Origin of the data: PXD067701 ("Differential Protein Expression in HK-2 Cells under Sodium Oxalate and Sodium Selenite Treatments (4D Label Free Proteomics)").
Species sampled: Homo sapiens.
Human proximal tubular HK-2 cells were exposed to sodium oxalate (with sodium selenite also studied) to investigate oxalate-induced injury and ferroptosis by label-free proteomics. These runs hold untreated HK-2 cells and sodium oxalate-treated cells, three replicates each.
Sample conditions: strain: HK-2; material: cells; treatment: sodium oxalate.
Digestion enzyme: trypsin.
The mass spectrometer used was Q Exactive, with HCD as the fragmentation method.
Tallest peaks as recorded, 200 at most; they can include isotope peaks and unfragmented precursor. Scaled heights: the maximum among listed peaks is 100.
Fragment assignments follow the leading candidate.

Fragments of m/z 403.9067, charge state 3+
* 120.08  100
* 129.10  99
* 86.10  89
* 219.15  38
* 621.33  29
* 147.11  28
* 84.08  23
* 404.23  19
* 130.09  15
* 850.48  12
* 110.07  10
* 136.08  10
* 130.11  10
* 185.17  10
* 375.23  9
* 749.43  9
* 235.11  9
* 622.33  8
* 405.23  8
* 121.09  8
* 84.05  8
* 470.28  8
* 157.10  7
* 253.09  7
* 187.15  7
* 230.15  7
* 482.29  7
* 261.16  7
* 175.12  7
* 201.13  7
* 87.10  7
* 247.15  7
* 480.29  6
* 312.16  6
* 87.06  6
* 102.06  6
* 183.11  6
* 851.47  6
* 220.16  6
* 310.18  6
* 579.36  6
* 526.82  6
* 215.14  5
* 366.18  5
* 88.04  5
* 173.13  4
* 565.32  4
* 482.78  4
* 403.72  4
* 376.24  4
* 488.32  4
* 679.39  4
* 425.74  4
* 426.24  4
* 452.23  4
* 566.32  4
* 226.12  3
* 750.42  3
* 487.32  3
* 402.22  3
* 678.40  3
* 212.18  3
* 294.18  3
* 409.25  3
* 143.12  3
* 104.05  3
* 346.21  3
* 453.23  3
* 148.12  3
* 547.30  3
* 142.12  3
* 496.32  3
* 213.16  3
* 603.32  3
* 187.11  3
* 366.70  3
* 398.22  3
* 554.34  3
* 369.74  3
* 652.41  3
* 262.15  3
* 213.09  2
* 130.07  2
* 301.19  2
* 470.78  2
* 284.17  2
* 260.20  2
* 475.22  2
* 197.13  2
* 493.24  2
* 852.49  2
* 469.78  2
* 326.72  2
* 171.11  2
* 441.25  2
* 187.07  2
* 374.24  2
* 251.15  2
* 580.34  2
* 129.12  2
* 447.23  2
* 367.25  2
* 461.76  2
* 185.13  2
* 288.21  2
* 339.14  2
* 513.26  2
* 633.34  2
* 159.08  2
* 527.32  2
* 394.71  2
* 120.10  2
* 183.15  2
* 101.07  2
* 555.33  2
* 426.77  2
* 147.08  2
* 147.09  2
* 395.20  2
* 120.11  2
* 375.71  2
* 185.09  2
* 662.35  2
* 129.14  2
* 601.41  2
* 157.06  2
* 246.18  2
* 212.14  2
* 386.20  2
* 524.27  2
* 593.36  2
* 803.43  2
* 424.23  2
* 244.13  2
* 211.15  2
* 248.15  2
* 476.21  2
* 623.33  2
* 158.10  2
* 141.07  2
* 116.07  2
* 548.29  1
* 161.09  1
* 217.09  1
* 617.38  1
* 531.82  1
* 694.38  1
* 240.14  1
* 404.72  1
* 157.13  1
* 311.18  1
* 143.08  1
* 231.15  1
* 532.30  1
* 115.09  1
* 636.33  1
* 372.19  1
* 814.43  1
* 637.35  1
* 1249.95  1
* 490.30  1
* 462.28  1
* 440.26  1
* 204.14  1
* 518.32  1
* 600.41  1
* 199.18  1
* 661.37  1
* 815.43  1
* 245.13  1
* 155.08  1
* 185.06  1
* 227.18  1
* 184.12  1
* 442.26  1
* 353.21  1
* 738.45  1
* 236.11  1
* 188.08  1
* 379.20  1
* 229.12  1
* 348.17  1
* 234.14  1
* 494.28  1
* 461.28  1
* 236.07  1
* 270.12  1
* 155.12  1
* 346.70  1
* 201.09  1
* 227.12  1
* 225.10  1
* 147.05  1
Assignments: 147.11 (y1+); 310.18 (y2+); 409.25 (y3+); 524.27 (y4+); 621.33 (y5+); 749.43 (y6+); 850.48 (y7+); 425.74 (y7++); 482.29 (y8++); 531.82 (y9++); 247.15 (b2+); 461.28 (b4+); 532.30 (b9++); 129.10 (y1-H2O+); 130.09 (y1-NH3+); 603.32 (y5-H2O+); 366.70 (y6-NH3++); 219.15 (a2+); 398.22 (precursor-NH3+++); 185.17 (VI-CO internal); 187.15 (IT-CO internal); 197.13 (IT-H2O internal); 212.14 (TK-H2O internal); 213.09 (PD internal); 213.16 (VI internal); 215.14 (IT internal); 230.15 (TK internal); 312.16 (PDV internal); 440.26 (KPDV internal); 475.22 (PDVY internal); 84.08 (imm(K-NH3)); 86.10 (imm(L/I)); 88.04 (imm(D)); 120.08 (imm(F)); 136.08 (imm(Y)); 87.10 (imm(L/I) M+1); 121.09 (imm(F) M+1); 148.12 (y1+ M+1); 220.16 (a2+ M+1); 248.15 (b2+ M+1); 426.24 (y7++ M+1); 622.33 (y5+ M+1)
Sequence: FVITKPDVYK [very high, 99%]
Molecular formula: C59H92N12O15; Calculated mass: 1208.6805 Da; Share of listed intensity explained: 58%